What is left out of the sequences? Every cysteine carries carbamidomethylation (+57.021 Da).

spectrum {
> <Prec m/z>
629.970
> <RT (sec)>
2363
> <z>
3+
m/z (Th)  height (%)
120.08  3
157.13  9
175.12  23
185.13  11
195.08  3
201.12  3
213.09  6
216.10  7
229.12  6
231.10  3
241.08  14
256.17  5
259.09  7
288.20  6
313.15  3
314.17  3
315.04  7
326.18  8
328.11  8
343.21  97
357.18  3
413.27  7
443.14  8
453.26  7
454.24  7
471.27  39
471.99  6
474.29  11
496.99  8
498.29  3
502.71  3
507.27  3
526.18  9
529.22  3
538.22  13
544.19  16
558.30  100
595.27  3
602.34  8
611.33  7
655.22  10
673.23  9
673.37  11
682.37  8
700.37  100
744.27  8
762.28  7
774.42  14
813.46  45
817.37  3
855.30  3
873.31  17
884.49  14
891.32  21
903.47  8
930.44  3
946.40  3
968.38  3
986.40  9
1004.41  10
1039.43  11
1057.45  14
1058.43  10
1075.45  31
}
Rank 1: EESDTEAELALAASQPAR - very high
Formula: C77H126N22O33; Calculated monoisotopic mass: 1886.8858 Da; Intensity explained: 76%; Bonds covered: 10 of 17; Protein's organism: Homo sapiens; Order not shown by the fragments: S3-A7, P16-A17
Matched peaks: internal LA-CO at 157.13 | y1+ at 175.12 | internal LA at 185.13 | internal SQ at 216.10 | a2+ at 231.10 | b2-H2O+ at 241.08 | internal ALA at 256.17 | b2+ at 259.09 | internal SQP at 313.15 | internal AEL at 314.17 | y3-NH3+ at 326.18 | b3-H2O+ at 328.11 | y3+ at 343.21 | b4-H2O+ at 443.14 | y4-H2O+ at 453.26 | y4-NH3+ at 454.24 | y4+ at 471.27 | b5-H2O+ at 544.19 | y5+ at 558.30 | y6-H2O+ at 611.33 | b6-H2O+ at 673.23 | y7-H2O+ at 682.37 | y7+ at 700.37 | b7-H2O+ at 744.27 | b7+ at 762.28 | y8+ at 813.46 | b8-H2O+ at 873.31 | y9+ at 884.49 | b8+ at 891.32 | b9-H2O+ at 986.40 | b9+ at 1004.41 | b10+ at 1075.45

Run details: Species of origin: Homo sapiens. Digestion: trypsin. Fragmentation | HCD.